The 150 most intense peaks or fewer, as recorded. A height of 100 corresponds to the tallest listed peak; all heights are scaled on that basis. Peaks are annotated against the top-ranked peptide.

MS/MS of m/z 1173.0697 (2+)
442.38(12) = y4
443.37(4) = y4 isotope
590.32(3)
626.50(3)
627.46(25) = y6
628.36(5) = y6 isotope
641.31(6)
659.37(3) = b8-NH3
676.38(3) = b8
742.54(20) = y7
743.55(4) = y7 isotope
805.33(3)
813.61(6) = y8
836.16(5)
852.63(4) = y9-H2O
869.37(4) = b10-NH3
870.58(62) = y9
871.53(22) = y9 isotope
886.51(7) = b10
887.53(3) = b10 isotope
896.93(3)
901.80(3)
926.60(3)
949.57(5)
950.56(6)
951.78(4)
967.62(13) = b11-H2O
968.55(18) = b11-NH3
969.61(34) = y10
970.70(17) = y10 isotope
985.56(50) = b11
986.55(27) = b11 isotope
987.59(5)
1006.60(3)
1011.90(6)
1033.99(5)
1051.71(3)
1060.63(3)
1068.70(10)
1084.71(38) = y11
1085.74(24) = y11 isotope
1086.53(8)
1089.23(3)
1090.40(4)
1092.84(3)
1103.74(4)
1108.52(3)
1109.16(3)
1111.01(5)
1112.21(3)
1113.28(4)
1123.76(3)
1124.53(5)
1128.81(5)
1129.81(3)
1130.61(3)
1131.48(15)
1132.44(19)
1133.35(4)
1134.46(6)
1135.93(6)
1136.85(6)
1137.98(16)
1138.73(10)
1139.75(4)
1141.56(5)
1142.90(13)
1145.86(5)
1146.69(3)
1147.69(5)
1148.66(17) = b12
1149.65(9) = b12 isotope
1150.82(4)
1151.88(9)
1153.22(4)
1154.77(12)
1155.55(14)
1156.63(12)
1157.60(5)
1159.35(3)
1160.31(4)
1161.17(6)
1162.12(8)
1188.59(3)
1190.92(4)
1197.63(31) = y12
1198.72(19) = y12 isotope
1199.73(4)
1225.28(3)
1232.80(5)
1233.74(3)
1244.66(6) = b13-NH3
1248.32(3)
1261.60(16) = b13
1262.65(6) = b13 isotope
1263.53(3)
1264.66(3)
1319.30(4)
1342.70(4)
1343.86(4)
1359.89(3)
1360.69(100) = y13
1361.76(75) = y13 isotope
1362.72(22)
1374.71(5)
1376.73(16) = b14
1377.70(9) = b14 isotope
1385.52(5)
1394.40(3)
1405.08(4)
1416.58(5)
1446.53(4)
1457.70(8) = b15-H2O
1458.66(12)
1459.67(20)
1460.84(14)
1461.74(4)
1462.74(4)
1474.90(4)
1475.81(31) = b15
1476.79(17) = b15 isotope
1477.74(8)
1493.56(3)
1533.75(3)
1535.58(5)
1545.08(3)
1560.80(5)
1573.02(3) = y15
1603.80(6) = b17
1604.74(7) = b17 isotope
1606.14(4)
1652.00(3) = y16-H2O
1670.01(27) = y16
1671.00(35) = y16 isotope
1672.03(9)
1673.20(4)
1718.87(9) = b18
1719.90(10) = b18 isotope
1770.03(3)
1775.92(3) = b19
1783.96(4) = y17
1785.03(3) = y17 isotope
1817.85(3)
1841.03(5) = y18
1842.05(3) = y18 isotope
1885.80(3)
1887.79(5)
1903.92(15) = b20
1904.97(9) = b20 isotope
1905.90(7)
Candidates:
1. GAN[+0.9840]SSSGNPLVYLDVGADGQPLGR (0.60)
2. GANSSSGN[+0.9840]PLVYLDVGADGQPLGR (0.30)
The site of the modification is ambiguous.

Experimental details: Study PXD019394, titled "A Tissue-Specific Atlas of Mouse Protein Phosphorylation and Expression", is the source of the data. The origin of the sample is Mus musculus. The enzyme used for digestion was trypsin. The instrument in this experiment was LTQ Orbitrap; ions were fragmented by CID. Fragment masses are of low resolution, good to about 0.5 m/z.